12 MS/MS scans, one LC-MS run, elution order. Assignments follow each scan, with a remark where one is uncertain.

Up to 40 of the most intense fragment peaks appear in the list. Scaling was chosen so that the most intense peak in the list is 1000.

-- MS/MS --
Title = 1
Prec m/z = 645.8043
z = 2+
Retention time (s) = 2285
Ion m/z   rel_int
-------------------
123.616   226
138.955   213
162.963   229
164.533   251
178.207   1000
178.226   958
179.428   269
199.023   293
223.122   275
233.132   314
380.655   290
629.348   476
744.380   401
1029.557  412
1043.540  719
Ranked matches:
1. SC(+57.02)GK(+114.04)DGFHIR	90%
Molecular formula: C53H83N19O17S
Calculated monoisotopic mass: 1289.5935 Da
Mass error: +0.4 ppm
Source protein: Large ribosomal subunit protein uL16 (RPL10, P27635)
Protein positions: 79-88
Annotation: y5 (629.348), y6 (744.380), y8 (1043.540)

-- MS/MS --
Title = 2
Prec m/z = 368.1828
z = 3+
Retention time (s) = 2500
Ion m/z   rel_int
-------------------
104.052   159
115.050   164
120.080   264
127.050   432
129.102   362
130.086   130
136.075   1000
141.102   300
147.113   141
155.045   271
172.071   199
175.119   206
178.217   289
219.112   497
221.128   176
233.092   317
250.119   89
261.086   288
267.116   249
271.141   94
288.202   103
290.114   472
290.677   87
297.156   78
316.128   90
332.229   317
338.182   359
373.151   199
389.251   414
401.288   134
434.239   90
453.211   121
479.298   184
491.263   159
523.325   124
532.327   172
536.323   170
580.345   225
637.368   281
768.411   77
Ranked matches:
1. GNYMTFK(+114.04)K	99%
Molecular formula: C49H75N13O14S
Calculated monoisotopic mass: 1101.5277 Da
Mass error: -1.0 ppm
Source protein: ATP-binding cassette sub-family F member 1 (ABCF1, Q8NE71)
Protein positions: 531-538
Annotation: immonium M (104.052), immonium F (120.080), y1-H2O (129.102), y1-NH3 (130.086), immonium Y (136.075), y1 (147.113), b2-NH3 (155.045), b2 (172.071), y2 (389.251), internal-TFK(+114.04) (491.263), y3 (536.323), y4 (637.368), y5 (768.411)

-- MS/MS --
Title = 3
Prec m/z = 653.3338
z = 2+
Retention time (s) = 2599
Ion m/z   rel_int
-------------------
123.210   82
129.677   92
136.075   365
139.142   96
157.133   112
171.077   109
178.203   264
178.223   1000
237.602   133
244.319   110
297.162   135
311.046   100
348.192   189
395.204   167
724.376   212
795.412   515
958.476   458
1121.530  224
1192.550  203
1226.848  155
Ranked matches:
1. IAYYASK(+114.04)GYR	99%
Molecular formula: C60H88N16O17
Calculated monoisotopic mass: 1304.6513 Da
Mass error: +1.3 ppm
Source protein: Transmembrane protein 230 (TMEM230, Q96A57)
Protein positions: 99-108
Annotation: immonium Y (136.075), a2 (157.133), b3 (348.192), y3 (395.204), y5 (724.376), y6 (795.412), y7 (958.476), y8 (1121.530)

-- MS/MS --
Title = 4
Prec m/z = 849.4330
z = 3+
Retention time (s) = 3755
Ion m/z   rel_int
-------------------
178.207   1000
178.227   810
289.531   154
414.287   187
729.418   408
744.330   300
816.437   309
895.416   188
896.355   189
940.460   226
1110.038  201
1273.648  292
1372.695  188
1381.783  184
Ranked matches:
1. HTTFEQPVFSVSK(+114.04)QSPPISTSK	60%
Annotation: y7 (729.418), b6 (744.330), y8 (816.437), b8 (940.460), precursor(2+) (1273.648)

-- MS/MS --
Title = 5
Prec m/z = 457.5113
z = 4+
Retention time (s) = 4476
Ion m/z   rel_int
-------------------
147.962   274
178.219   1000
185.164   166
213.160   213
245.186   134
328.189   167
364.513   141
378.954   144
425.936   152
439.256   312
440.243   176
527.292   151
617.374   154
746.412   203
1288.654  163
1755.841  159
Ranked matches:
1. QRLEWVGLVESK(+114.04)IR	60%
Annotation: b4 (527.292), y4 (617.374), y5 (746.412)

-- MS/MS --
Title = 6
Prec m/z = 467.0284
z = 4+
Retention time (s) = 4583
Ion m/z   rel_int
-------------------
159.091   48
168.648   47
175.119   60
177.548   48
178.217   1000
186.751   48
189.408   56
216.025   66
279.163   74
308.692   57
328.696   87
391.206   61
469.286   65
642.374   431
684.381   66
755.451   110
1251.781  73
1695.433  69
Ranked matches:
1. YARPPVLAK(+114.04)LPAWIR	90%
Molecular formula: C89H141N25O19
Calculated monoisotopic mass: 1864.0836 Da
Mass error: +0.5 ppm
Annotation: immonium W (159.091), y1 (175.119), b3 (391.206), y5 (642.374), b6 (684.381), y6 (755.451)

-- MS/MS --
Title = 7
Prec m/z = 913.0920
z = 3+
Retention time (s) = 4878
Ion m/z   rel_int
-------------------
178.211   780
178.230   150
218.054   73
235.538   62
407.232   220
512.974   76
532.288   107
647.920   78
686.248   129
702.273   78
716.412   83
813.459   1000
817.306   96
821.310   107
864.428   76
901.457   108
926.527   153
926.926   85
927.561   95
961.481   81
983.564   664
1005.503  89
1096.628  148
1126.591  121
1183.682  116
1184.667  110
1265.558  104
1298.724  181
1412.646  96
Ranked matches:
1. QDMEQAMTSSEMANSLGLPALK(+114.04)DR	90%
Molecular formula: C110H185N33O42S3
Calculated monoisotopic mass: 2736.2517 Da
Mass error: +0.9 ppm
Source protein: ADP-ribosylation factor-like protein 1 (ARL1, P40616)
Protein positions: 128-151
Annotation: y6(2+) (407.232), y3 (532.288), b6-NH3 (686.248), y5 (716.412), y6 (813.459), y7 (926.527), y8 (983.564), y9 (1096.628), y10 (1183.682)

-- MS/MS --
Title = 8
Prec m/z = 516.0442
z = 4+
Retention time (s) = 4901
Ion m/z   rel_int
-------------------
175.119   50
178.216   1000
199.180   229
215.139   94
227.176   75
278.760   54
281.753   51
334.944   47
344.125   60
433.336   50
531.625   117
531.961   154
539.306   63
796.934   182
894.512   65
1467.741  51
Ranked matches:
1. IILEPMDLK(+114.04)IIEHNIR	90%
Molecular formula: C92H157N25O26S
Calculated monoisotopic mass: 2060.1452 Da
Mass error: +1.2 ppm
Source protein: Protein polybromo-1 (PBRM1, Q86U86)
Protein positions: 561-576
Annotation: y1 (175.119), a2 (199.180), b2 (227.176), y12(3+) (531.625), y12(3+) isotope (531.961), y4 (539.306), y12(2+) (796.934), y7 (894.512)

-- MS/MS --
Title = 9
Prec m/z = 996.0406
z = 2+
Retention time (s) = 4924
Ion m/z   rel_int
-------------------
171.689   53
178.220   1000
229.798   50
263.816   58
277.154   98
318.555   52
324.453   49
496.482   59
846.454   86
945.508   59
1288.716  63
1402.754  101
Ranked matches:
1. LYLAQNTK(+114.04)VLQMLEGR	90%
Molecular formula: C87H147N25O26S
Calculated monoisotopic mass: 1990.0670 Da
Mass error: -0.2 ppm
Source protein: LisH domain-containing protein ARMC9 (ARMC9, Q7Z3E5)
Protein positions: 406-421
Annotation: b2 (277.154), y7 (846.454), y8 (945.508), y10 (1288.716), y11 (1402.754)

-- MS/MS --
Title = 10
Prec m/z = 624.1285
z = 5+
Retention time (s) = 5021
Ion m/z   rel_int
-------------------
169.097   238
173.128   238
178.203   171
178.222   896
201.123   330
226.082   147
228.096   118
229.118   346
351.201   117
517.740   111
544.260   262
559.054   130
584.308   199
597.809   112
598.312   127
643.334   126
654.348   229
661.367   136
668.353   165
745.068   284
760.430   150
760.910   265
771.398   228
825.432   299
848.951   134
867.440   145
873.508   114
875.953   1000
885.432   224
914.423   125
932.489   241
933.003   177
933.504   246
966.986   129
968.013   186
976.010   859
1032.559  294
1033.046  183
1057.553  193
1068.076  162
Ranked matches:
1. VELSDVQNPAISITENVLHFK(+114.04)AQGHGAK	80%
2. VELSDVQNPAISITENVLHFKAQGHGAK(+114.04)	20%
Too few site-determining ions to place the modification firmly.
Source protein: Very-long-chain (3R)-3-hydroxyacyl-CoA dehydratase 3 (HACD3, Q9P035)
Protein positions: 23-50
Annotation (top candidate): internal-PA (169.097), a2 (201.123), b2 (229.118), b5 (544.260), y15(3+) (584.308), y10(2+) (597.809), internal-HFK(+114.04)A (598.312), b6 (643.334), y11(2+) (654.348), y7 (668.353), y13(2+) (760.910), b7 (771.398), y14(2+) (825.432), y15-NH3(2+) (867.440), y15(2+) (875.953), b8 (885.432), y16(2+) (932.489), y17(2+) (976.010), y18(2+) (1032.559), y9 (1057.553), y19(2+) (1068.076)

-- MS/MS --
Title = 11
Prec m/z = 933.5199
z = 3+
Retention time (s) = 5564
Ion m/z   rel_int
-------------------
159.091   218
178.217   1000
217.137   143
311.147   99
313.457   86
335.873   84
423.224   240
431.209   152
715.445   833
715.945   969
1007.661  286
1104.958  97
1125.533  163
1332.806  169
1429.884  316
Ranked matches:
1. MIWWANK(+114.04)DPLPPLDPQAIKPILK	60%
Annotation: immonium W (159.091), a2 (217.137), internal-DPLP (423.224), b3 (431.209), y13(2+) (715.445), y13(2+) isotope (715.945), y9 (1007.661), y12 (1332.806), y13 (1429.884)

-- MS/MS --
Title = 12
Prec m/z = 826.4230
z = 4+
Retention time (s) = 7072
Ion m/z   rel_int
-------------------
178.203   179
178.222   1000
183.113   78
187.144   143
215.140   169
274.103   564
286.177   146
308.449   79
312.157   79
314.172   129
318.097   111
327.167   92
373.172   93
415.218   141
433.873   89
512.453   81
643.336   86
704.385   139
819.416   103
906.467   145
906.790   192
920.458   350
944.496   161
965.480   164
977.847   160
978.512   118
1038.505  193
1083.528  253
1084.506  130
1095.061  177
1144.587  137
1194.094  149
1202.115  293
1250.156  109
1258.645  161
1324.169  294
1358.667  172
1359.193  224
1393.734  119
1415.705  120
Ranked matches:
1. SGEVTLAEIDVIFKDFVNK(+114.04)YTDLDSELK	75%
2. SGEVTLAEIDVIFK(+114.04)DFVNKYTDLDSELK	15%
Too few site-determining ions to place the modification firmly.
Source protein: E3 ubiquitin-protein ligase RNF213 (RNF213, Q63HN8)
Protein positions: 1295-1322
Annotation (top candidate): b3 (274.103), internal-TLA (286.177), internal-LAE (314.172), b4 (373.172), internal-TLAE (415.218), y6 (704.385), y7 (819.416), y8 (920.458), y16(2+) (1038.505), y9 (1083.528), y17(2+) (1095.061), y18(2+) (1144.587), y19(2+) (1202.115), y20-NH3(2+) (1250.156), y20(2+) (1258.645), y22(2+) (1358.667)

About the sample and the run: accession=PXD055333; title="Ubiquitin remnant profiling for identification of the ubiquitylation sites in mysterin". The sample originates from Homo sapiens. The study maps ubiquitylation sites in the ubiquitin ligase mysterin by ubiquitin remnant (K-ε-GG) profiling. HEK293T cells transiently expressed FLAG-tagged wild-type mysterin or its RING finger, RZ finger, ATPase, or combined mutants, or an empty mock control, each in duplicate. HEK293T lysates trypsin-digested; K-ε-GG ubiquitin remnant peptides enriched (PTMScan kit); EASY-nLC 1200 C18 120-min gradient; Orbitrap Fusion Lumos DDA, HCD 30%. Sample conditions: strain: HEK293T; material: cells; genotype: mysterin RING finger mutant (H4014N) overexpression; extract: K-ε-GG ubiquitin remnant peptide enrichment. Protease used: trypsin. MS/MS on Orbitrap Fusion Lumos, fragmentation by HCD.